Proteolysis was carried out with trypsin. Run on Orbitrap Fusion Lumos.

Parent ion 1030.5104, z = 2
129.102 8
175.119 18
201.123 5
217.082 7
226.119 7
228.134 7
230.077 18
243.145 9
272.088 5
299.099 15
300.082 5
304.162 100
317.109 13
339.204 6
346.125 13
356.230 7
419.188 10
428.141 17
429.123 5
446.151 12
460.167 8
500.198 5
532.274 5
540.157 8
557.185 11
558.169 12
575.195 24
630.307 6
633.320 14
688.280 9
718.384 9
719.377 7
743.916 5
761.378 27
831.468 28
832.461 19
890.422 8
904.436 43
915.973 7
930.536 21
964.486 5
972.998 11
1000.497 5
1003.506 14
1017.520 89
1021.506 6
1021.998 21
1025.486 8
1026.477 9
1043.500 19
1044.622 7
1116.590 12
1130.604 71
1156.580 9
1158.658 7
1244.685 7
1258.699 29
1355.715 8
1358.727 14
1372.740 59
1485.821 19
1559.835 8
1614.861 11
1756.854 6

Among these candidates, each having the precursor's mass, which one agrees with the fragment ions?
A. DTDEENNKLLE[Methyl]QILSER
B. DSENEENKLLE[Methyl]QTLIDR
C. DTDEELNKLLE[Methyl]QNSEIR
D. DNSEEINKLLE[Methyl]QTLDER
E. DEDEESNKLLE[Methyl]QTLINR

D
b and y ions with a match: 5 for A, 6 for B, 3 for C, 23 for D and 2 for E.

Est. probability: 0.90
Peak assignments:
y_1 175.119
int(SE) 217.082
int(IN) 228.134
b_2 230.077
int(NK) 243.145
b_3-H2O 299.099
b_3-NH3 300.082
y_2 304.162
b_3 317.109
int(SEE) 346.125
int(INK) 356.230
y_3 419.188
b_4-H2O 428.141
b_4-NH3 429.123
b_4 446.151
int(NSEE) 460.167
y_4 532.274
b_5-H2O 557.185
b_5-NH3 558.169
b_5 575.195
y_5 633.320
b_6 688.280
y_6 761.378
y_7 904.436
y_15^2 915.973
y_16-NH3^2 964.486
y_16^2 972.998
y_8-NH3 1000.497
y_8 1017.520
prec-H2O^2 1021.506
prec-NH3^2 1021.998
b_9-H2O 1025.486
b_9-NH3 1026.477
b_9 1043.500
y_9 1130.604
b_10 1156.580
y_10 1258.699
y_11-NH3 1355.715
y_11 1372.740
y_12 1485.821
y_13 1614.861
b_15 1756.854